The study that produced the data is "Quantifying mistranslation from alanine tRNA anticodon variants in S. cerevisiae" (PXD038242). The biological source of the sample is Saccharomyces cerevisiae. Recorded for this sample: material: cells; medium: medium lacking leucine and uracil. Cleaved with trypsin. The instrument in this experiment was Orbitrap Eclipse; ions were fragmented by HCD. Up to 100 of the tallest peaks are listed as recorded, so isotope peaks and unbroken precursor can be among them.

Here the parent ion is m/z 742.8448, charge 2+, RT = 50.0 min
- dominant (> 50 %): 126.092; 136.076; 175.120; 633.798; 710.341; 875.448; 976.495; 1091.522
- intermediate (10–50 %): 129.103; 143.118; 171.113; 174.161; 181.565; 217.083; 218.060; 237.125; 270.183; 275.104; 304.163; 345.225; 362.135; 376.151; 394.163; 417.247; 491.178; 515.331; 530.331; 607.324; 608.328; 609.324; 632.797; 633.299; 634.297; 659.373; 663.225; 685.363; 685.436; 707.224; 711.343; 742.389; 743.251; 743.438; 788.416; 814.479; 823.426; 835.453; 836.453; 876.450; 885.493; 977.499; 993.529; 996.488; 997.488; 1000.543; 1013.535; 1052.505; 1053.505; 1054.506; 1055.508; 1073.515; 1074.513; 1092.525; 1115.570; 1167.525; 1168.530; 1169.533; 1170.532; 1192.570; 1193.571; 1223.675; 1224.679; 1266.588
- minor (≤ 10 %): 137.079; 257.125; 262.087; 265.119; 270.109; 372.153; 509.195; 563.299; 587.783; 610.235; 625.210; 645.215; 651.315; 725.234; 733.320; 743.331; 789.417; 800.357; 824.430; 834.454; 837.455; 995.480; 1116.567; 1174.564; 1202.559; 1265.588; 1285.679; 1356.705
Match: (+42.01)-SYTDTSEEIIER
Probability correct: 85%
Chemical formula: C62H97N15O27
Mass error: +4.9 ppm
Bond coverage: 10 of 11
Taxon: Saccharomyces cerevisiae
Peaks accounted for: 175.120 (y1), 304.163 (y2), 417.247 (y3), 530.331 (y4), 659.373 (y5), 788.416 (y6), 875.448 (y7), 976.495 (y8), 1091.522 (y9), 1192.570 (y10), 394.163 (b3), 509.195 (b4), 610.235 (b5), 1073.515 (y9-H2O), 1174.564 (y10-H2O), 587.783 (y10-H2O++), 275.104 (b2-H2O), 376.151 (b3-H2O), 491.178 (b4-H2O), 265.119 (a2), 136.076 (imm. Y), 137.079 (imm. Y isotope), 789.417 (y6 isotope), 876.450 (y7 isotope), 977.499 (y8 isotope), 1074.513 (y9-H2O isotope), 1092.525 (y9 isotope), 1193.571 (y10 isotope)